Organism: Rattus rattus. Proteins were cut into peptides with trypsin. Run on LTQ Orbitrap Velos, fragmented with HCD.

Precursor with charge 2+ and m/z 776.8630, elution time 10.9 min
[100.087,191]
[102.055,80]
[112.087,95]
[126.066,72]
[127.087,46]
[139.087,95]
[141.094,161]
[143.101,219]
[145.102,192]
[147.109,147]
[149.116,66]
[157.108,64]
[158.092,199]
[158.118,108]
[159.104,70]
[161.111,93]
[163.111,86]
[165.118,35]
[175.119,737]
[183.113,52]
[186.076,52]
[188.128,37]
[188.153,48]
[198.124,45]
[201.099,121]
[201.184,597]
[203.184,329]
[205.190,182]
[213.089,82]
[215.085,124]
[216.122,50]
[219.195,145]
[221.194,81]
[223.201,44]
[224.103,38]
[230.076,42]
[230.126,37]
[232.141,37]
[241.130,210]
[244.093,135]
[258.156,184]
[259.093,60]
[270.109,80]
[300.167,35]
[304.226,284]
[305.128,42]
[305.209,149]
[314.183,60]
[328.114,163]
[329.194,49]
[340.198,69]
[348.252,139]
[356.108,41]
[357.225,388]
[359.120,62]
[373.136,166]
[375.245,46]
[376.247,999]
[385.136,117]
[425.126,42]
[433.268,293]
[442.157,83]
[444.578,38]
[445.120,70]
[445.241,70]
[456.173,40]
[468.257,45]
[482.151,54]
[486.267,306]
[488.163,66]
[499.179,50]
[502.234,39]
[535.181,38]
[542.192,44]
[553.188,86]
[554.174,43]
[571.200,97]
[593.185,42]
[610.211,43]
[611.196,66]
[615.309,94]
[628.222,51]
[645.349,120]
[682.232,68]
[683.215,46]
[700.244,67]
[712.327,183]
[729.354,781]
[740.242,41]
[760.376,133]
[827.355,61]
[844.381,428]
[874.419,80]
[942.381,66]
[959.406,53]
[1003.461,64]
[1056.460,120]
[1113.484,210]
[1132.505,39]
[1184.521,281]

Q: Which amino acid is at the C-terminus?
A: Arginine (R)

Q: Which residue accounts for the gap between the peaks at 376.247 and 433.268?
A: The gap amounts to 57.021; the matching residue is glycine (G) at residue mass 57.021.

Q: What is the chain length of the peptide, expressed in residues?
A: The peptide is 11 residues long.

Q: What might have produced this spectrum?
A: {"(itraq8)-AGPDDNEEVM(ox)R": "99%"}

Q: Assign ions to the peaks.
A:
175.119 y1
376.247 b1
433.268 b2
645.349 b4
760.376 b5
874.419 b6
1003.461 b7
1132.505 b8
157.108 y1-18
158.092 y1-17
258.156 y2-64
305.128 y2-17
357.225 y3-64
486.267 y4-64
615.309 y5-64
729.354 y6-64
844.381 y7-64
959.406 y8-64
1056.460 y9-64
1113.484 y10-64
348.252 a1
270.109 int(GPD)
328.114 int(PDD)
359.120 int(DNE)
373.136 int(NEE)
385.136 int(GPDD)
442.157 int(PDDN)
488.163 int(DNEE)
571.200 int(PDDNE)
700.244 int(PDDNEE)
102.055 imm(E)
112.087 imm(R-17)
305.209 tag ion

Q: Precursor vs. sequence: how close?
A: The calculated m/z equals 776.8644; accordingly, the error equals -1.8 ppm.